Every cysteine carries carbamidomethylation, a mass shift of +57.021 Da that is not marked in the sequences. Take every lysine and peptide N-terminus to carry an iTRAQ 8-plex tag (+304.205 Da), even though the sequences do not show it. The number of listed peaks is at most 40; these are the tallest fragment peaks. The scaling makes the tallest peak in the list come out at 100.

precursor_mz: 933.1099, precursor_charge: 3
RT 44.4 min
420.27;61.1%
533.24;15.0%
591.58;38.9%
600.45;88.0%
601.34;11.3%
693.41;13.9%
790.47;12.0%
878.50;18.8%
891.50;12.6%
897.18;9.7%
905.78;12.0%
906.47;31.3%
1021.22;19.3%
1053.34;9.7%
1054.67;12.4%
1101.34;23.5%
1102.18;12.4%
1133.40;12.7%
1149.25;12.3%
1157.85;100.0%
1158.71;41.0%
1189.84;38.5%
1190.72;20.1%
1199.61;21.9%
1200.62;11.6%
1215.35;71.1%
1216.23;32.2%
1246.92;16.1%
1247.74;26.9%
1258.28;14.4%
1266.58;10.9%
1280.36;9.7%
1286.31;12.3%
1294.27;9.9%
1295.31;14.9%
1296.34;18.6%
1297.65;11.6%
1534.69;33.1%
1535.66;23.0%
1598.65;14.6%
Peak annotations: 420.27 b1, 533.24 b2, 600.45 y9²⁺, 693.41 b3, 790.47 y6-NH3, 878.50 b5, 891.50 y7-NH3, 1053.34 y18²⁺, 1054.67 y8-NH3, 1133.40 y19²⁺, 1189.84 y20²⁺, 1199.61 y9, 1200.62 y9+i, 1247.74 b9-H2O, 1297.65 y10-NH3, 1598.65 b12
Putative IDs:
* DLCGQSATQAM[Oxidation]DQYTFELSRR, probability 90%
Mods: oxidation on M11 | Molecular formula: C109[13C]7H185N34[15N]O41S2 | Mass error: -1.3 ppm | Bond coverage: 5 of 20 | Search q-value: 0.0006 | Observed mass: 2796.308 Da | Stretches of unproven order: G4-Q5, S6-D12, Q13-R21

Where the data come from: Taxonomy: Rattus rattus. Sample conditions: material: INS-1E insulinoma cells; strain: INS-1E. Peptides were produced with trypsin as the protease. The mass spectrometer used was LTQ Orbitrap Velos, with CID as the fragmentation method. Fragment tolerance: 0.5 m/z.